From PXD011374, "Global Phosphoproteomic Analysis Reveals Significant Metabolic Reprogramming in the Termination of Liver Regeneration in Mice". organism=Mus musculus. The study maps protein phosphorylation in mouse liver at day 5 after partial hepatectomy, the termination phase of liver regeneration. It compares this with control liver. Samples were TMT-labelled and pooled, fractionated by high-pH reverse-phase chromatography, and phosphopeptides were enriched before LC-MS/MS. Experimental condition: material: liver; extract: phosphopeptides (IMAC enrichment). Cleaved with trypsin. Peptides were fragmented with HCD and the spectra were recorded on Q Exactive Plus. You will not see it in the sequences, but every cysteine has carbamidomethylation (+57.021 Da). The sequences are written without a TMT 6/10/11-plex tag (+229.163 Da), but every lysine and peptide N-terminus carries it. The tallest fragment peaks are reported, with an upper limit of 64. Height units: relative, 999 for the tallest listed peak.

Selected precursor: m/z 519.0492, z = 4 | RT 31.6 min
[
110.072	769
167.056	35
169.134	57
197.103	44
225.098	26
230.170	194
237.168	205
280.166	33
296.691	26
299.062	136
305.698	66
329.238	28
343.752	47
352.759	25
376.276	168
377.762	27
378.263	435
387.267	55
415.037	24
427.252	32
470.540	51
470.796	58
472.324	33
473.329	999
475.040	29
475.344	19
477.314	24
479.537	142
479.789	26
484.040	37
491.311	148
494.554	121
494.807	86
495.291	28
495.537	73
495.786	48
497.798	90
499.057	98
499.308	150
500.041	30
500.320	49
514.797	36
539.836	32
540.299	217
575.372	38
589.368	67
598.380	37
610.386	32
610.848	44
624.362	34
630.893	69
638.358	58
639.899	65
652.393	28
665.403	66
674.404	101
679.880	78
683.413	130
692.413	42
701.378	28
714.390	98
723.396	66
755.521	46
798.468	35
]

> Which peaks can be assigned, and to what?
473.329 y2; 110.072 immonium H; 378.263 b3-H3PO4++; 540.299 b5++; 237.168 y2++; 230.170 tag ion; 376.276 y1; 491.311 b5-H3PO4++; 683.413 b9-H3PO4++; 494.554 prec-H3PO4++++; 497.798 y7++; 494.807 prec-H3PO4++++ 13C; 679.880 b8-H2O++; 589.368 b7-H3PO4++; 305.698 y3++; 723.396 b9-H2O++; 639.899 b8-H3PO4++; 638.358 b7++; 343.752 b2++; 755.521 b3-H3PO4; 610.848 y9++; 197.103 int. SH-CO; 514.797 prec-NH3++++; 798.468 y5; 427.252 b3++; 610.386 y3; 539.836 b6-H3PO4++; 329.238 b1; 225.098 int. SH

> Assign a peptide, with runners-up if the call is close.
VKS(+79.97)PEPVTSHPK (prob. 0.99)

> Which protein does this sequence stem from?
Titin (Ttn, A2ASS6), residues 34474 to 34485.

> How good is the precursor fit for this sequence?
+1.8 ppm, based on a calculated m/z of 519.0483.

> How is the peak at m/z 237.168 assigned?
The m/z 237.168 peak is y2++, meaning the last 2 residues (PK), charge 2+.

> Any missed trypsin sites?
1 left uncut: after K2.